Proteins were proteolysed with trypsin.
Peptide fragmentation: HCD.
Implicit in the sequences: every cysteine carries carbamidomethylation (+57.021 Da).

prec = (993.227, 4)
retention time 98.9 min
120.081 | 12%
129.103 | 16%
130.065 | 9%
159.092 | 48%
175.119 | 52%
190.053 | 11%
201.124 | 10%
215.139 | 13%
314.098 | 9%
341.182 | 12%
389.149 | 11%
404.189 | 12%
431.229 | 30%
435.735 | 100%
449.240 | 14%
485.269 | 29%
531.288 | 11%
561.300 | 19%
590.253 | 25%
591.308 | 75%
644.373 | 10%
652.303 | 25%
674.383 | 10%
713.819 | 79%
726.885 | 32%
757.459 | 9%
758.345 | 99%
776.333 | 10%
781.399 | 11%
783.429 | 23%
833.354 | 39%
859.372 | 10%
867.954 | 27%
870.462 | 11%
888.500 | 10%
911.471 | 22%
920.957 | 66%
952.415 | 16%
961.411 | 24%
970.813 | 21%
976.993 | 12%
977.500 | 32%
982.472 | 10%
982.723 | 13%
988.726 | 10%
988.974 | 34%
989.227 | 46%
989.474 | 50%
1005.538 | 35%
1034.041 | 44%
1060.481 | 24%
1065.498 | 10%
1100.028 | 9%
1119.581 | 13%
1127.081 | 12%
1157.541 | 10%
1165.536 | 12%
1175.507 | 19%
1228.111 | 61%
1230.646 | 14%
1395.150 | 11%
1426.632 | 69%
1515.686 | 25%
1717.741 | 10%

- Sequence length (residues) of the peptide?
  A total of 34 residues.

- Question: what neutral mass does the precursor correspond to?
  3968.879 Da; that is (m/z − 1.00728) times 4.

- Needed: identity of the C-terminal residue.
  Arginine, i.e. R.

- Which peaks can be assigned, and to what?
  - 175.119: y1
- 404.189: y3
- 590.253: y5
- 776.333: y6
- 833.354: y7
- 961.411: y8
- 1060.481: y9
- 1175.507: y10
- 652.303: y11++
- 1515.686: y13
- 758.345: y13++
- 1717.741: y15
- 859.372: y15++
- 952.415: y16++
- 1065.498: y18++
- 1395.150: y24++
- 870.462: b7
- 435.735: b7++
- 485.269: b8++
- 591.308: b10++
- 726.885: b13++
- 783.429: b14++
- 920.957: b16++
- 977.500: b17++
- 1034.041: b18++
- 1127.081: b19++
- 1228.111: b21++
- 970.813: b25+++
- 988.726: parent-H2O++++
- 988.974: parent-NH3++++
- 341.182: internal PDK
- 389.149: internal LCD
- 159.092: immonium W
- 989.227: parent-NH3++++ isotope
- 989.474: parent-NH3++++ 2nd isotope

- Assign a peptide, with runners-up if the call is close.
  RIMRPTDVPDTGLLCDLLWSDPDKDVQGWGENDR
Reliability: confident, 99%

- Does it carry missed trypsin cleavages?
  2 left uncut: after R1 and K24.

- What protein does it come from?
  Serine/threonine-protein phosphatase PP1-beta catalytic subunit (PPP1CB, P62140), residues 187 to 220.

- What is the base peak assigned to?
  At m/z 435.735: b7++, corresponding to the first 7 residues (RIMRPTD), charge 2+.

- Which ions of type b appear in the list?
  b7, b8, b10, b13, b14, b16, b17, b18, b19, b21 and b25.